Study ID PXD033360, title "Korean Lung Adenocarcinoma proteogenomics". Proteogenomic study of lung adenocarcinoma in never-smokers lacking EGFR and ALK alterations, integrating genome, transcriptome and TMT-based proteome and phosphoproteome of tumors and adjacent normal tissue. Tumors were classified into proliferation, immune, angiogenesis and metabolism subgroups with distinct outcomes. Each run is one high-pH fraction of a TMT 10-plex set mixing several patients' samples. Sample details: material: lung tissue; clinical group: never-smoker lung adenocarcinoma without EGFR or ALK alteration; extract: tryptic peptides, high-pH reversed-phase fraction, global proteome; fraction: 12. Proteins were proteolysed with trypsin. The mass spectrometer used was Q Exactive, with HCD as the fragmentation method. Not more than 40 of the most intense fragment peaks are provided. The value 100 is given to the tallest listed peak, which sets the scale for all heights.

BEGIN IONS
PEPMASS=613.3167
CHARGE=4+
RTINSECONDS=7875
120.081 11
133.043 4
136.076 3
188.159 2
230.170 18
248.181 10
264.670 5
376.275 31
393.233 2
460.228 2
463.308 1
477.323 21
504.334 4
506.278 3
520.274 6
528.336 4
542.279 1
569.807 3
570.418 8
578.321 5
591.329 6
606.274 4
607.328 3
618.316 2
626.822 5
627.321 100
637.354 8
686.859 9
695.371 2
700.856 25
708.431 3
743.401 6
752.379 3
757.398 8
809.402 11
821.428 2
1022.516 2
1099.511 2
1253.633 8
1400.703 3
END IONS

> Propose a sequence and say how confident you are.
* (tmt)-YYRPTEVDFLQGDC(cam)TK(tmt) [confident]

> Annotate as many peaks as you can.
627.32: b8^2
376.28: y1
700.86: b9^2
477.32: y2
230.17: whole tag
809.40: y5
120.08: imm. F
637.35: y3
1253.63: b8
757.40: b10^2
520.27: b6^2
133.04: imm. C(cam)
1400.70: b9
569.81: b7^2
752.38: y4
136.08: imm. Y
460.23: y6-18^2
821.43: b11^2
618.32: b8-18^2
393.23: b1
695.37: b3-17
1022.52: b6-17